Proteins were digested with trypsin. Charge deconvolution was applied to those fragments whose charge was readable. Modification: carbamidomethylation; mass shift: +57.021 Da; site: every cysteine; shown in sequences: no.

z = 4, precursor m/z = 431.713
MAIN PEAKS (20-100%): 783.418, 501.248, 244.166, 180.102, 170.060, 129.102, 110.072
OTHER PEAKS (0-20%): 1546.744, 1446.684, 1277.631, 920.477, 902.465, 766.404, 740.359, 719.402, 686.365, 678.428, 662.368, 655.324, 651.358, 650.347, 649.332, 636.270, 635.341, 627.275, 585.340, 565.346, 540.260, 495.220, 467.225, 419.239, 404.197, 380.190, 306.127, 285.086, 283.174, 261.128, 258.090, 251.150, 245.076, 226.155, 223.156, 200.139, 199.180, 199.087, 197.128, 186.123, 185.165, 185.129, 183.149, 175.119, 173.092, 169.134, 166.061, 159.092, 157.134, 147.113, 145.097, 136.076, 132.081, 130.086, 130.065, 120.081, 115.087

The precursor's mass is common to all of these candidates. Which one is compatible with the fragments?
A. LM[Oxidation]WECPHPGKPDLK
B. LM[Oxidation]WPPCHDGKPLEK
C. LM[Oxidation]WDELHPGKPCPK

C = LM[Oxidation]WDELHPGKPCPK. Matched fragment ions of the b and y series: 3 for A, 3 for B and 9 for C.

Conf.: very strong
Matched peaks:
  147.113 y(1)
  244.166 y(2)
  404.197 y(3)
  501.248 y(4)
  686.365 y(6)
  783.418 y(7)
  920.477 y(8)
  1277.631 y(11)
  261.128 b(2)
  129.102 y(1)-H2O
  130.086 y(1)-NH3
  226.155 y(2)-H2O
  1446.684 y(12)-NH3
  1546.744 y(13)-CH4SO
  197.128 b(2)-CH4SO
  627.275 b(5)-CH4SO
  740.359 b(6)-CH4SO
  186.123 int(GK)
  223.156 int(LH-CO)
  245.076 int(DE)
  251.150 int(LH)
  258.090 int(PC)
  283.174 int(PGK)
  495.220 int(DELH)
  540.260 int(PGKPC)
  110.072 immonium H
  159.092 immonium W